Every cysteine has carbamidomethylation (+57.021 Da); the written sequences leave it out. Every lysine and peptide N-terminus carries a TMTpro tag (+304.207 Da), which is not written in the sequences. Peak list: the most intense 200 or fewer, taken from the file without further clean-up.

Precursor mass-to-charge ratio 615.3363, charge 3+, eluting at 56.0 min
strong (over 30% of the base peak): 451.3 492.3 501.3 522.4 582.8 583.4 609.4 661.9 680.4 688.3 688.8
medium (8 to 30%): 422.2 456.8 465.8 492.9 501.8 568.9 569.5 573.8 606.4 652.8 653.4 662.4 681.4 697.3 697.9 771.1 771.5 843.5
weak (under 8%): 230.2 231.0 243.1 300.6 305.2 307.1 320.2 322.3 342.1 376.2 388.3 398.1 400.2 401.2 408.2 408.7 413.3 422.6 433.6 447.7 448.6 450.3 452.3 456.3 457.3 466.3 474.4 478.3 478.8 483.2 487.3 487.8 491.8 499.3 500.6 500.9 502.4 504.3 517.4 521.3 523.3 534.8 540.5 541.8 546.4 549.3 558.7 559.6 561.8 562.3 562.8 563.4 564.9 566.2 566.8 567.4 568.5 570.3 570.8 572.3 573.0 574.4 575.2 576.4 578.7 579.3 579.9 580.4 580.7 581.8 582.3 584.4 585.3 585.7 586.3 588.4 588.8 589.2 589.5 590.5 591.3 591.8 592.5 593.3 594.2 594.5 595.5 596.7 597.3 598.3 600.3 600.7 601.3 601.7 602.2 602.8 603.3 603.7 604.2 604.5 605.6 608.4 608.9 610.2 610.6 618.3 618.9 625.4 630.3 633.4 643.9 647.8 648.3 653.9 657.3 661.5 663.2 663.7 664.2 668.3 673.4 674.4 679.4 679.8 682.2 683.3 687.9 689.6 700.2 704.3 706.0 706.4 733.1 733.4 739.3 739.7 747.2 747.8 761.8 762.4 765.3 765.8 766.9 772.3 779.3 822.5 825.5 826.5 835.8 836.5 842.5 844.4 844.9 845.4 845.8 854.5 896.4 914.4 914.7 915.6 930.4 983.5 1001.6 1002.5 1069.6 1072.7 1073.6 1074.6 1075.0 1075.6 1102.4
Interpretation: GHTGWSAYASAK (99%)
Mods: only the fixed ones; Monoisotopic mass: 1842.9874 Da; Bonds covered: 8 of 11; Protein match: Peptidase S8/S53 domain-containing protein (KY5_3092, A0A291Q8I4); Position in protein: 938-949
Fragment assignments:
422.2 b5++ or y5++
451.3 y1+
452.3 y1+ 13C
456.8 b6-H2O++
465.8 b6++
492.3 b7-H2O++ or y7-H2O++
499.3 b2+
501.3 y7++ or b7++
522.4 y2+
523.3 y2+ 13C
573.8 b8-H2O++
582.3 b3-H2O+
582.8 b8++
609.4 y3+
652.8 b10-H2O++
657.3 b4+
661.9 b10++
680.4 y4+
681.4 y4+ 13C
688.3 b11-H2O++
697.3 b11++
843.5 y5+
844.4 y5+ 13C

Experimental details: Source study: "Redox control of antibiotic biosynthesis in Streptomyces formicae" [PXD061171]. Sample source (organism): Streptomyces formicae. Sample conditions: material: whole-cell biomass; medium: SFM agar; time: 5 days growth. Protease: trypsin. Recorded with CID fragmentation (instrument: Orbitrap Eclipse). The fragment scans are low resolution (about ±0.5 m/z).